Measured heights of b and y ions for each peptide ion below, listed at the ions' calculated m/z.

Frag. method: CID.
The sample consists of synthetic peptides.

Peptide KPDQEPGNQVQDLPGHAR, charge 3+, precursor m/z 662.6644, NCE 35
226.155 | 4 (b2);
246.156 | 3 (y2);
269.148 | 12 (y5++);
325.690 | 8 (y6++);
341.182 | 6 (b3);
383.215 | 4 (y3);
433.704 | 5 (b8++);
440.236 | 8 (y4);
447.233 | 6 (y8++);
469.241 | 3 (b4);
496.767 | 13 (y9++);
497.733 | 27 (b9++);
537.289 | 100 (y5);
547.267 | 23 (b10++);
560.797 | 4 (y10++);
598.283 | 27 (b5);
611.297 | 13 (b11++);
617.818 | 1 (y11++);
646.329 | 3 (y12++);
650.373 | 23 (y6);
668.810 | 4 (b12++);
695.336 | 24 (b6);
725.352 | 23 (b13++);
752.357 | 5 (b7);
759.376 | 2 (y14++);
765.400 | 33 (y7);
773.878 | 1 (b14++);
802.389 | 2 (b15++);
823.406 | 9 (y15++);
866.400 | 7 (b8);
870.919 | 10 (b16++);
880.919 | 9 (y16++);
893.459 | 54 (y8);
906.437 | 7 (b17++);
929.446 | 12 (y17++);
992.527 | 10 (y9);
994.459 | 15 (b9);
1093.527 | 11 (b10);
1221.586 | 1 (b11);
1336.613 | 3 (b12);
1449.697 | 3 (b13)

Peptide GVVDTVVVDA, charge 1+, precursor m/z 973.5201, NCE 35
371.193 | 3 (b4);
472.240 | 2 (b5);
571.309 | 30 (b6);
670.377 | 65 (b7);
718.362 | 2 (y7);
769.445 | 100 (b8);
817.430 | 2 (y8);
884.472 | 46 (b9);
916.499 | 2 (y9)

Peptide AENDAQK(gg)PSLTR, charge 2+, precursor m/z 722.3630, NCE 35
276.167 | 3 (y2);
315.130 | 2 (b3);
389.251 | 2 (y3);
430.157 | 5 (b4);
472.270 | 2 (y7++);
476.283 | 3 (y4);
501.194 | 5 (b5);
507.788 | 3 (y8++);
565.302 | 4 (y9++);
573.336 | 100 (y5);
622.323 | 17 (y10++);
629.253 | 10 (b6);
635.307 | 2 (b11++);
686.844 | 2 (y11++);
815.473 | 25 (y6);
871.390 | 38 (b7);
943.532 | 15 (y7);
968.443 | 1 (b8);
1014.569 | 11 (y8);
1055.475 | 1 (b9);
1129.596 | 3 (y9);
1168.559 | 4 (b10);
1243.639 | 1 (y10);
1269.607 | 2 (b11)

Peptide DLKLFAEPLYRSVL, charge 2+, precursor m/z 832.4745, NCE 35
357.213 | 6 (b3);
470.297 | 28 (b4);
474.303 | 9 (y4);
514.295 | 1 (b9++);
524.295 | 1 (y9++);
617.366 | 19 (b5);
637.367 | 10 (y5);
673.877 | 27 (b11++);
688.403 | 19 (b6);
717.393 | 10 (b12++);
718.419 | 44 (y12++);
750.451 | 6 (y6);
766.927 | 47 (b13++);
774.961 | 69 (y13++);
817.445 | 31 (b7);
847.504 | 100 (y7);
914.498 | 1 (b8);
976.546 | 33 (y8);
1027.582 | 5 (b9);
1047.583 | 54 (y9);
1190.646 | 9 (b10);
1194.652 | 80 (y10);
1307.736 | 36 (y11);
1435.831 | 2 (y12)

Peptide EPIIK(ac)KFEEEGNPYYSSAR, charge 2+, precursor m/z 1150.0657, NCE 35
333.188 | 2 (y3);
420.220 | 11 (y4);
453.271 | 1 (b4);
583.283 | 13 (y5);
623.376 | 6 (b5);
636.778 | 1 (y11++);
746.347 | 3 (y6);
751.471 | 3 (b6);
838.881 | 5 (y14++);
843.400 | 100 (y7);
858.928 | 2 (b14++);
898.540 | 7 (b7);
923.934 | 19 (y15++);
940.459 | 2 (b15++);
957.442 | 18 (y8);
980.476 | 29 (y16++);
1014.464 | 60 (y9);
1027.582 | 14 (b8);
1037.018 | 7 (y17++);
1063.010 | 2 (b18++);
1085.544 | 69 (y18++);
1143.506 | 16 (y10);
1156.625 | 3 (b9);
1272.549 | 30 (y11);
1285.667 | 10 (b10);
1342.689 | 6 (b11);
1401.592 | 42 (y12);
1456.732 | 24 (b12);
1548.660 | 84 (y13);
1676.755 | 41 (y14);
1716.848 | 5 (b14);
1846.861 | 14 (y15);
1879.911 | 5 (b15);
1959.945 | 3 (y16);
1966.943 | 2 (b16)